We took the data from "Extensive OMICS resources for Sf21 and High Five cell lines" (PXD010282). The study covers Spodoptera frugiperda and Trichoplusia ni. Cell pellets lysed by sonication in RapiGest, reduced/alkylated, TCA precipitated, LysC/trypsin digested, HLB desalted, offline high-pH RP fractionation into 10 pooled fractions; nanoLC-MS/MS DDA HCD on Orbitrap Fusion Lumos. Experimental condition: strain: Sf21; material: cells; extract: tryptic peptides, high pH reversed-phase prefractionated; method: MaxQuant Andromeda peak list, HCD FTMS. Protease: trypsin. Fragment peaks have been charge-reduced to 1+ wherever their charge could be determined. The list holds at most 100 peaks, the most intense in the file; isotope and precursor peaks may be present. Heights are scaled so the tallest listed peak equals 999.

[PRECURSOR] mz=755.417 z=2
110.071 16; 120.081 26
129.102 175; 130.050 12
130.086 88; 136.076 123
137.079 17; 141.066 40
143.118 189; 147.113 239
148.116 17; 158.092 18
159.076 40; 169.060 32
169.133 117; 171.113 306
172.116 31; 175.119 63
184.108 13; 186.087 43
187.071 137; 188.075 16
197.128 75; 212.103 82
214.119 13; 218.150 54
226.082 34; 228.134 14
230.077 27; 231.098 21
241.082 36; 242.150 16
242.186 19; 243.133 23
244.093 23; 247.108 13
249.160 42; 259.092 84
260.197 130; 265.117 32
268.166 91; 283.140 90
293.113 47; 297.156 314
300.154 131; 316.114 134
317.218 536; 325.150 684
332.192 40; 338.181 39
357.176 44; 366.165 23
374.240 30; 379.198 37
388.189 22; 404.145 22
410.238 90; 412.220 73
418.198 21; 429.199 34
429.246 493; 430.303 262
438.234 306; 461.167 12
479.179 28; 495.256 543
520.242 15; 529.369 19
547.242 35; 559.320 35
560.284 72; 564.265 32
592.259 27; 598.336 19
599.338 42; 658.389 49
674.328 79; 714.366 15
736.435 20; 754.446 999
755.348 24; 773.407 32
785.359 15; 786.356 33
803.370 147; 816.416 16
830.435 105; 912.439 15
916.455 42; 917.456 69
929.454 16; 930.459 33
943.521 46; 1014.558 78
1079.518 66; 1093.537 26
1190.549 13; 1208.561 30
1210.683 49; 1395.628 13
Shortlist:
- AVEPVALGDVGQVQK (confidence 0.99)
Calculated mass: 1508.8199 Da; Explained intensity: 18%; Cleavages seen: 9 of 14; Precursor neutral mass: 1508.819 Da; Residues the ladder does not order: A1-V2, P4-V5, G8-D9, G11-Q12, V13-Q14
Fragment annotation:
171.113	b2
147.113	y1
143.118	a2
129.102	y1-H2O
300.154	b3
830.435	y8
130.086	y1-NH3
1014.558	y10
1210.683	y12
658.389	y6
943.521	y9
379.198	b4-H2O
559.320	y5
172.116	b2 iso1
374.240	y3
148.116	y1 iso1